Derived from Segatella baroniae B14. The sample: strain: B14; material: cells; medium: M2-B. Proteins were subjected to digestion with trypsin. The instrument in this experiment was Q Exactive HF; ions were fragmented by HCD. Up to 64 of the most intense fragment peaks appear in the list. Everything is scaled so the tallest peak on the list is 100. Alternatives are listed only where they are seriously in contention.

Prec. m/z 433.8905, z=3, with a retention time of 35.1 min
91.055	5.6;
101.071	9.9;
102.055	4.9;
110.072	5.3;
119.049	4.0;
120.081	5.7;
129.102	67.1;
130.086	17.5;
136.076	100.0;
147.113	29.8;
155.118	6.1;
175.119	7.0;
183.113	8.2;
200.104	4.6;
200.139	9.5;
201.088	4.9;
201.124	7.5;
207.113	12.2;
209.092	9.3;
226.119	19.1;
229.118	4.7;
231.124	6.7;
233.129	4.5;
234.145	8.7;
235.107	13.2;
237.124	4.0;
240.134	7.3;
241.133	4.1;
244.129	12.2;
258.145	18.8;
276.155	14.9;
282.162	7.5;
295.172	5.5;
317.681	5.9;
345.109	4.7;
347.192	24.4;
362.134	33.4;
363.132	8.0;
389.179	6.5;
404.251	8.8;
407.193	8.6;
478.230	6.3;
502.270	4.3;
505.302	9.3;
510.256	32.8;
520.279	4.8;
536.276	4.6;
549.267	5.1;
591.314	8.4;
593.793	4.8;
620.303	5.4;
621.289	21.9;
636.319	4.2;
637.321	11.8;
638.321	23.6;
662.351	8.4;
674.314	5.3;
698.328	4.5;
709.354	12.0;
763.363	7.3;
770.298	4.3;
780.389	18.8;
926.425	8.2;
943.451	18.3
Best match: LDKYAAQYAEK (confidence 99%)
Modifications: none
Chemical formula: C59H90N14O19
Cleavages seen: 10 of 10
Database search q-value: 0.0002
Taxon: Segatella baroniae
Precursor neutral mass: 1298.650 Da
Order taken from the database: none
Assignments:
91.055	5.6 <?>;
101.071	9.9 <Imm-Q>;
102.055	4.9 <Imm-E>;
110.072	5.3 <?>;
119.049	4.0 <?>;
120.081	5.7 <?>;
129.102	67.1 <y1-H2O>;
130.086	17.5 <y1-NH3>;
136.076	100.0 <Imm-Y>;
147.113	29.8 <y1>;
155.118	6.1 <?>;
175.119	7.0 <?>;
183.113	8.2 <?>;
200.104	4.6 <internal AQ>;
200.139	9.5 <?>;
201.088	4.9 <internal AE>;
201.124	7.5 <a2>;
207.113	12.2 <internal YA-CO>;
209.092	9.3 <?>;
226.119	19.1 <?>;
229.118	4.7 <b2>;
231.124	6.7 <?>;
233.129	4.5 <?>;
234.145	8.7 <?>;
235.107	13.2 <internal YA>;
237.124	4.0 <?>;
240.134	7.3 <?>;
241.133	4.1 <?>;
244.129	12.2 <internal DK>;
258.145	18.8 <y2-H2O>;
276.155	14.9 <y2>;
282.162	7.5 <?>;
295.172	5.5 <?>;
317.681	5.9 <?>;
345.109	4.7 <?>;
347.192	24.4 <y3>;
362.134	33.4 <?>;
363.132	8.0 <?>;
389.179	6.5 <?>;
404.251	8.8 <?>;
407.193	8.6 <internal DKY>;
478.230	6.3 <internal DKYA>;
502.270	4.3 <b4-H2O>;
505.302	9.3 <?>;
510.256	32.8 <y4>;
520.279	4.8 <b4>;
536.276	4.6 <y9 2+>;
549.267	5.1 <?>;
591.314	8.4 <b5>;
593.793	4.8 <y10 2+>;
620.303	5.4 <y5-H2O>;
621.289	21.9 <y5-NH3>;
636.319	4.2 <?>;
637.321	11.8 <?>;
638.321	23.6 <y5>;
662.351	8.4 <b6>;
674.314	5.3 <?>;
698.328	4.5 <?>;
709.354	12.0 <y6>;
763.363	7.3 <y7-NH3>;
770.298	4.3 <?>;
780.389	18.8 <y7>;
926.425	8.2 <y8-NH3>;
943.451	18.3 <y8>